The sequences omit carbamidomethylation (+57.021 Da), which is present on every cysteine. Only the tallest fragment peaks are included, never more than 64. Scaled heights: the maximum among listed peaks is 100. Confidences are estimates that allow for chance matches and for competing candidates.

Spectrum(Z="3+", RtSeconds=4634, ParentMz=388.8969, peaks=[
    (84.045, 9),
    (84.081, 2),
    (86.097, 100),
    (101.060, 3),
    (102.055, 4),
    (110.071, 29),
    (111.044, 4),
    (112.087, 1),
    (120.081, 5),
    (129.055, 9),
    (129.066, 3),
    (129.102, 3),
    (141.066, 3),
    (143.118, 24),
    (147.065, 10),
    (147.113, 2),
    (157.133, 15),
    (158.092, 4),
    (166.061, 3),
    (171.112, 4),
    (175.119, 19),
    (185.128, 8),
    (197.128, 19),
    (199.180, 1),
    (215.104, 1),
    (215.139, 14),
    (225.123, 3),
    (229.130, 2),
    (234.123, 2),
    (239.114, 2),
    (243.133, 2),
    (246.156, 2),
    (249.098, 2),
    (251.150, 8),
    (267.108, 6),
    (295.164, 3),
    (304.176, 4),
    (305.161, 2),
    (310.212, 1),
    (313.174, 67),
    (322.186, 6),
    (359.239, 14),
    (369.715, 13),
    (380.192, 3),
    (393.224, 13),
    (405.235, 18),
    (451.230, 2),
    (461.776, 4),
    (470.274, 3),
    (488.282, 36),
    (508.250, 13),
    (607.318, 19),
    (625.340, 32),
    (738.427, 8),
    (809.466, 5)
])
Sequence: ELLAVVM(ox)FVK (moderate, 70%); or none of these (very weak, 30%)
Observed mass: 1163.669 Da
Labelled peaks: 84.045 -> Imm-E-H2O, 84.081 -> Imm-K-NH3, 86.097 -> Imm-L/I, 102.055 -> a_1, 120.081 -> Imm-F, 129.102 -> y_1-H2O, 147.113 -> y_1, 197.128 -> y_3++, 215.139 -> a_2, 225.123 -> b_2-H2O, 243.133 -> b_2, 369.715 -> y_6++, 405.235 -> y_7++, 461.776 -> y_8++, 738.427 -> y_6, 809.466 -> y_7

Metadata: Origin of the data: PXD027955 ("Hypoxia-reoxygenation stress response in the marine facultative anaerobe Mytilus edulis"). Organism(s): Mytilus edulis. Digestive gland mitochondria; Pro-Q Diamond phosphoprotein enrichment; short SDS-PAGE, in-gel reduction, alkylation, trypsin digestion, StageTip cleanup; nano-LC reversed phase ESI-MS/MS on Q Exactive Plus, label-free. The sample: material: digestive gland mitochondria; extract: phosphoprotein enrichment; treatment: hypoxia-reoxygenation (10 min anoxia, 15 min reoxygenation). Protease: trypsin.